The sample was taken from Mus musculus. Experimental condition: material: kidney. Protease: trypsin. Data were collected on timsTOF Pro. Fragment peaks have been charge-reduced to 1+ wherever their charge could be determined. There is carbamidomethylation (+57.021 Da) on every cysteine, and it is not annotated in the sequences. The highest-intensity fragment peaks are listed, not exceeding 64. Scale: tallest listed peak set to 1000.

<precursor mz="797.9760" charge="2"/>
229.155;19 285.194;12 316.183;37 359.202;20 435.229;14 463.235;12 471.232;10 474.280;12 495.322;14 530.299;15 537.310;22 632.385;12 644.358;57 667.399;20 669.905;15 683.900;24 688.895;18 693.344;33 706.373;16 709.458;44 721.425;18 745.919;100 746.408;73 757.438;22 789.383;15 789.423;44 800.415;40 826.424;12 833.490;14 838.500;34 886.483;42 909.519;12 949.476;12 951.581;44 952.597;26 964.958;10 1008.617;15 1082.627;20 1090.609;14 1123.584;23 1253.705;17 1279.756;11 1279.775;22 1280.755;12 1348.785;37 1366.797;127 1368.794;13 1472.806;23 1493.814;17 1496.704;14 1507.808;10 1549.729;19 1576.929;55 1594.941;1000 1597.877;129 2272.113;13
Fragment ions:
- y2, 229.155
- y3, 316.183
- y6, 644.358
- y7, 757.438
- y8, 886.483
- b3, 285.194
- b5, 495.322
- b7, 709.458
- b8, 838.500
- b9, 951.581
- b10, 1008.617
- b12, 1279.756
- b13, 1366.797
- b13++, 683.900
- y8-NH3++, 435.229
- y10-H2O, 1082.627
- b13-H2O, 1348.785
- precursor, 1594.941
- internal PITLEL, 667.399
- b12 isotope, 1280.755
Rank 1: GVKPITLELGGK[+86.0368]SPL
Match confidence: good, 90%
Modified residues: hydroxyisobutyrylation on K12 | Molecular formula: C73H127N17O22 | Precursor mass error: +2.1 ppm | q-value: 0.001 | From protein: 4-trimethylaminobutyraldehyde dehydrogenase (Aldh9a1, Q9JLJ2) | Residues: 247-261 | Protein's organism: Mus musculus | Neutral mass: 1593.937 Da | Termini: one end was not made by the enzyme | Order not fixed by the main ion series: G1-K3, P4-I5, T6-L7, G11-K12, P14-L15